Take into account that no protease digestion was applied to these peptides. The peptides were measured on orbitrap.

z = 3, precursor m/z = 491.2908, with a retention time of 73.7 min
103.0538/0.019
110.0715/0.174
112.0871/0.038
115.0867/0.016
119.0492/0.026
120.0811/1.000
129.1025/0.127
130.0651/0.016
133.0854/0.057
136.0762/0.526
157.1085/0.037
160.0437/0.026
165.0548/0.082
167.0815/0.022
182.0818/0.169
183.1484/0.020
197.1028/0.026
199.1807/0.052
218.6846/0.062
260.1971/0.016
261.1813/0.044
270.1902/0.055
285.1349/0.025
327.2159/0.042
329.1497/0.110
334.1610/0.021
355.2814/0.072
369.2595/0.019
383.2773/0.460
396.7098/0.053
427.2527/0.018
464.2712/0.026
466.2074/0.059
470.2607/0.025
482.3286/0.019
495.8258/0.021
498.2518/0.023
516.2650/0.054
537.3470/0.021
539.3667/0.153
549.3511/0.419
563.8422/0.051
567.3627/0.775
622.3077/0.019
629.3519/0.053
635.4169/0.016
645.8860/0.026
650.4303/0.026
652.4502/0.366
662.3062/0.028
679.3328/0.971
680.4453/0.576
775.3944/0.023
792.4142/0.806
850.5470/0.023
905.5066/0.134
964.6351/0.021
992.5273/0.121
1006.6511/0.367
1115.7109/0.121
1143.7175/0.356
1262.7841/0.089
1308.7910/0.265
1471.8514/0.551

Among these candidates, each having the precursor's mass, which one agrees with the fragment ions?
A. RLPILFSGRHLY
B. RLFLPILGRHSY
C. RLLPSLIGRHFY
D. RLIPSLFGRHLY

The answer is C, RLLPSLIGRHFY. Counting the matched b and y ions gives 4 for A, 3 for B, 17 for C and 10 for D.

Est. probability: 99%
Assigned peaks: [(110.0715, "immonium H"), (112.0871, "immonium R-17"), (120.0811, "immonium F"), (136.0762, "immonium Y"), (182.0818, "y1"), (270.1902, "b2"), (285.1349, "int. HF"), (327.2159, "int. IGR"), (329.1497, "y2"), (355.2814, "a3"), (383.2773, "b3"), (396.7098, "y6(2+)"), (464.2712, "int. IGRH"), (466.2074, "y3"), (539.3667, "a5"), (549.3511, "b5-18"), (563.8422, "b10-17(2+)"), (567.3627, "b5"), (622.3077, "y4"), (645.8860, "b11(2+)"), (652.4502, "a6"), (662.3062, "y5-17"), (679.3328, "y5"), (680.4453, "b6"), (775.3944, "y6-17"), (792.4142, "y6"), (850.5470, "b8"), (905.5066, "y7"), (992.5273, "y8"), (1006.6511, "b9"), (1115.7109, "a10"), (1143.7175, "b10"), (1471.8514, "precursor")]